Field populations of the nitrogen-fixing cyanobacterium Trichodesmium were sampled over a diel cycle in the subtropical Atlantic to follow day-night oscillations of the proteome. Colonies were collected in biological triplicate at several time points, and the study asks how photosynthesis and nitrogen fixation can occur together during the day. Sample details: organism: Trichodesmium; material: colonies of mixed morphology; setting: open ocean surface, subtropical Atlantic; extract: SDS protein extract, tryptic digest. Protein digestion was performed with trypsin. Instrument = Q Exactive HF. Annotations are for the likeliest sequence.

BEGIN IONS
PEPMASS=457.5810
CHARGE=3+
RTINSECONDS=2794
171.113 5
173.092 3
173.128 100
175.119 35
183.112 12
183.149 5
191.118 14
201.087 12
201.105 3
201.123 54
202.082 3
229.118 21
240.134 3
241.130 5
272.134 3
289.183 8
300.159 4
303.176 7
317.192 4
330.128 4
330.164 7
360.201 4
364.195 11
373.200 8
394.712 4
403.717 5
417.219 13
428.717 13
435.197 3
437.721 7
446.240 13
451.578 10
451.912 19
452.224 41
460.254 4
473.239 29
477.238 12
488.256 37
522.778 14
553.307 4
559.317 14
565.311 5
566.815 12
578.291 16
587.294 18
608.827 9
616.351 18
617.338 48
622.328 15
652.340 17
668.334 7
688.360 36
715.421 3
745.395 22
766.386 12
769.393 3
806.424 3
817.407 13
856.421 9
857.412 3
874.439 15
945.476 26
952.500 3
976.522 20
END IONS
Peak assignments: y(1) = 175.12; y(2)-17 = 272.13; b(5)(2+) = 303.18; b(6)(2+) = 360.20; b(7)-18(2+) = 394.71; b(7)(2+) = 403.72; y(3)-17 = 435.20; prec-18(3+) = 451.58; y(3) = 452.22; b(8)(2+) = 460.25; y(4) = 565.31; y(9)(2+) = 566.82; y(10)-17(2+) = 608.83; y(10)(2+) = 617.34; y(5) = 652.34; y(6) = 766.39; b(7) = 806.42; y(8) = 976.52
ID: HTRPINSIYNR (firm)
Precursor mass error: -0.2 ppm
Intensity explained: 27%
Cleavages seen: 8 of 10
Peptide ends: one end was not made by the enzyme